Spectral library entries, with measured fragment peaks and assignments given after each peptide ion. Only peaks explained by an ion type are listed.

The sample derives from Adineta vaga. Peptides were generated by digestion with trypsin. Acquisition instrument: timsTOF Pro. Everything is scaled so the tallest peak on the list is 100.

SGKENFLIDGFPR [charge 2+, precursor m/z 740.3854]
	[272.172, 11] = y2
	[384.190, 14] = b4-H2O
	[402.199, 39] = b4
	[476.262, 72] = y4
	[516.243, 28] = b5
	[591.289, 75] = y5
	[635.317, 20] = a6
	[663.311, 31] = b6
	[668.358, 41] = y11++
	[696.866, 15] = y12++
	[704.374, 96] = y6
	[731.383, 37] = parent-H2O++
	[731.874, 76] = parent-NH3++
	[748.403, 18] = a7
	[759.374, 11] = b7-NH3
	[776.393, 32] = b7
	[817.455, 100] = y7
	[889.475, 18] = b8
	[964.526, 37] = y8
	[1004.503, 31] = b9
	[1078.569, 45] = y9
	[1207.614, 34] = y10
	[1208.614, 38] = y10 iso1
Match confidence: high

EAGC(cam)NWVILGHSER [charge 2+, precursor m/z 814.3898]
	[391.195, 17] = y3
	[418.141, 5] = b4
	[514.172, 8] = b5-H2O
	[515.160, 9] = b5-NH3
	[528.254, 20] = y4
	[532.184, 8] = b5
	[585.275, 80] = y5
	[605.822, 7] = y10++
	[685.838, 6] = y11++
	[690.270, 11] = a6
	[698.360, 91] = y6
	[700.252, 19] = b6-H2O
	[701.241, 21] = b6-NH3
	[714.348, 18] = y12++
	[718.263, 22] = b6
	[749.869, 5] = y13++
	[750.368, 8] = y13++ iso1
	[789.335, 7] = a7
	[799.320, 11] = b7-H2O
	[800.308, 17] = b7-NH3
	[805.383, 36] = parent-H2O++
	[805.881, 50] = parent-NH3++
	[811.443, 100] = y7
	[817.331, 18] = b7
	[910.511, 67] = y8
	[913.391, 8] = b8-NH3
	[930.414, 9] = b8
	[1096.587, 21] = y9
	[1210.628, 13] = y10
Match confidence: high